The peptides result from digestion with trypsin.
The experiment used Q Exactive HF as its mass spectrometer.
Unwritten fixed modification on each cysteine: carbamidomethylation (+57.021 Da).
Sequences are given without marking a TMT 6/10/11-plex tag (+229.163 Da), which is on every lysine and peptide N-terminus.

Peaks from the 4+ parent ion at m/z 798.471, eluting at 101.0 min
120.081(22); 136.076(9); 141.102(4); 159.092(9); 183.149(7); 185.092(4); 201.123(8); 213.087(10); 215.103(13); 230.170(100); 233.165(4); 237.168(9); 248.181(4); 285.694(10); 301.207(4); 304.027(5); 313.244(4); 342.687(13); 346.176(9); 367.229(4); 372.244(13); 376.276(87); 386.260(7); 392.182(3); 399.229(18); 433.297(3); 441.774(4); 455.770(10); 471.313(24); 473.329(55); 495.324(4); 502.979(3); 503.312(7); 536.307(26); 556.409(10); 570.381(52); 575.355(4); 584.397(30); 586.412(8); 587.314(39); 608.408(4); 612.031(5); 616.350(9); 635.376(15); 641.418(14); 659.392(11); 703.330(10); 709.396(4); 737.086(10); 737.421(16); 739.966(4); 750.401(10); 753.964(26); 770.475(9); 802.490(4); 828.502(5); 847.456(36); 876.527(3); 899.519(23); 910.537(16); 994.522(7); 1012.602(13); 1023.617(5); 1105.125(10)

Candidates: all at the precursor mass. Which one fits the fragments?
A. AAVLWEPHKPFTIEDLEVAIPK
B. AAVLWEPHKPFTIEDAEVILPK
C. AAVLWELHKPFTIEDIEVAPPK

Answer: C

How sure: 99%
Fragment matches:
mz,ion
120.081,immonium F
159.092,immonium W
230.170,intact tag
237.168,y2^2
285.694,y3^2
301.207,b1
346.176,int PFT
372.244,b2
376.276,y1
471.313,b3
473.329,y2
495.324,int HK
502.979,b9^3
570.381,y3
584.397,b4
608.408,int LHK
641.418,y4
703.330,int PFTIED
737.086,b15^3
737.421,b15^3 iso1
753.964,b9^2
770.475,b5
802.490,b10^2
899.519,b6
1012.602,b7
1105.125,b15^2
Probably mixed in: HGYPLILYDVFPDVCK, charge 3, m/z 798.77; its peaks: y2 536.307, b3 587.314, y3 635.376, y4 750.401, y5 847.456, b6 910.537, y6 994.522, b7 1023.617